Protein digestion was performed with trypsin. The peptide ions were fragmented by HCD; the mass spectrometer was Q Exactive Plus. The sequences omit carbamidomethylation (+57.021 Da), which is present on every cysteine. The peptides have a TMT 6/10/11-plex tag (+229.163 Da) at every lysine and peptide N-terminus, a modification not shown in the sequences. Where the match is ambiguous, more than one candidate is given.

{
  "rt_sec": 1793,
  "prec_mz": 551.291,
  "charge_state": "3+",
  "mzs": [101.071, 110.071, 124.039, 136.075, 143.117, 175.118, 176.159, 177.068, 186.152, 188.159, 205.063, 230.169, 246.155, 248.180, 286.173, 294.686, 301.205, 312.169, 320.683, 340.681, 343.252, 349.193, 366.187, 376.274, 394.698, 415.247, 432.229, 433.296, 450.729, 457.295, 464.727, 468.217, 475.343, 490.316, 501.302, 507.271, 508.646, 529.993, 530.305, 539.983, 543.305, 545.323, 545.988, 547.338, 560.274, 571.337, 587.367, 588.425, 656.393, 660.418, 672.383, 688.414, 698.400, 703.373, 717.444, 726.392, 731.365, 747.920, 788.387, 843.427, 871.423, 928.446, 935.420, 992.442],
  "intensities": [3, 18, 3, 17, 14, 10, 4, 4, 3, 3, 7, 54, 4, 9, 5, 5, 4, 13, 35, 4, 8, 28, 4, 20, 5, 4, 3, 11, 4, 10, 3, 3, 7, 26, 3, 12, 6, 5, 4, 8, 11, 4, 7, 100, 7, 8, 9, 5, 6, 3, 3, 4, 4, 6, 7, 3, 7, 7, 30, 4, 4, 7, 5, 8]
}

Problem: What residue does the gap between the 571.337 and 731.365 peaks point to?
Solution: The spacing comes out at 160.028. That corresponds to cysteine (C) with carbamidomethylation, residue mass 160.031.

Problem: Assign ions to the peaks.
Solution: {"y4": 547.338, "tag ion": 230.169, "b5": 788.387, "y3": 490.316, "y1": 376.274, "y2": 433.296, "b2": 457.295, "b1": 343.252, "b3": 571.337, "b7": 992.442, "y6": 717.444, "b4": 731.365, "b7-CH4SO": 928.446, "a4": 703.373, "b6": 935.420, "b6-CH4SO": 871.423, "y5": 660.418}

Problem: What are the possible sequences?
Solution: LNNCGM(+15.99)GIGGGK (0.99)

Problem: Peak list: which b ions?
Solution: b1, b2, b3, b4, b5, b6 and b7.